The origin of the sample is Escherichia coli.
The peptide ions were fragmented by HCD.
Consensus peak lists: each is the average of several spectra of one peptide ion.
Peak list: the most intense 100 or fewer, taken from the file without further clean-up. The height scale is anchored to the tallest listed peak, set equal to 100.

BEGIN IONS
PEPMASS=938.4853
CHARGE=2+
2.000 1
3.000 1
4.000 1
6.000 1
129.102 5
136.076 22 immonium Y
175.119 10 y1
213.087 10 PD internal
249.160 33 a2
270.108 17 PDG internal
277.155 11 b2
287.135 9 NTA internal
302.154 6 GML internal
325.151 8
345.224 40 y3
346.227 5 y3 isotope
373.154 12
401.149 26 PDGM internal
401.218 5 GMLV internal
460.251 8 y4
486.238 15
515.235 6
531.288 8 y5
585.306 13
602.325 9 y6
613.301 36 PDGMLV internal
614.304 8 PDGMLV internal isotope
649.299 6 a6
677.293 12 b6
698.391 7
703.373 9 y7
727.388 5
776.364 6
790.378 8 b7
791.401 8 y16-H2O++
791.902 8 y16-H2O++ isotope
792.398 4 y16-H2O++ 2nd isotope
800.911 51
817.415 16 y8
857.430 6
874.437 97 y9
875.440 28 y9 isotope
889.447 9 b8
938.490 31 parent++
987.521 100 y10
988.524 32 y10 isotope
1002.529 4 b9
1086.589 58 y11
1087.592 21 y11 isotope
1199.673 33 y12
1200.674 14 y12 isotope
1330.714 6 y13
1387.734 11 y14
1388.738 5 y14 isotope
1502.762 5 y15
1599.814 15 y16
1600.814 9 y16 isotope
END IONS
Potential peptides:
- YLPDGMLVLGNTAADGIR (confident, 99%)
Monoisotopic mass: 1874.9560 Da | Explained intensity: 86% | Backbone bonds with an ion: 15 of 17 | Order taken from the database: Y1-L2, G16-I17